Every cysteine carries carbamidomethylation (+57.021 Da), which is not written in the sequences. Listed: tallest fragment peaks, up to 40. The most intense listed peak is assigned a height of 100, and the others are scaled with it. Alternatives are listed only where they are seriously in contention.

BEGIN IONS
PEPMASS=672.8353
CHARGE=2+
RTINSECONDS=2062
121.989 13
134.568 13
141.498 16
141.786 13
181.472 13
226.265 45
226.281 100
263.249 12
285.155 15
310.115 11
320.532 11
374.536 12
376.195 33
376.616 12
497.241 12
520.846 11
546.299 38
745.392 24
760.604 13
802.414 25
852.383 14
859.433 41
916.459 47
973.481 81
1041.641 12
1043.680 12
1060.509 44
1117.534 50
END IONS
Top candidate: GGIGSGGGGAGAGIGGSR (confidence 0.99)
Mods: none
Molecular formula: C52H89N21O21
Monoisotopic mass: 1343.6542 Da
Precursor mass error: +1.4 ppm
Backbone bonds with an ion: 9 of 17
Protein: G-patch domain-containing protein (CHLRE_07g325713v5, A0A2K3DJB7)
Taxon: Chlamydomonas reinhardtii
Annotated peaks: 973.481: y13, 1117.534: y15, 916.459: y12, 1060.509: y14, 859.433: y11, 546.299: y6, 376.195: y4, 802.414: y10, 745.392: y9, 285.155: b4

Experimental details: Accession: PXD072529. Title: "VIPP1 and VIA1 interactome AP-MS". The study covers Synechocystis sp. PCC 6803 and Chlamydomonas reinhardtii. The study identifies interaction partners of the chloroplast protein VIA1 and the thylakoid remodelling factor VIPP1, using FLAG and anti-VIPP1 co-immunoprecipitation with mass spectrometry in Chlamydomonas reinhardtii under standard and high light, in wild type and via1 backgrounds, with bead-only or untagged controls. A FLAG IP of a tagged VIA1 ortholog in Synechocystis sp. PCC 6803 tests conservation. Sample details: extract: co-immunoprecipitation eluate, in-gel trypsin digest. The proteins were cleaved with trypsin. Peptides were fragmented with HCD.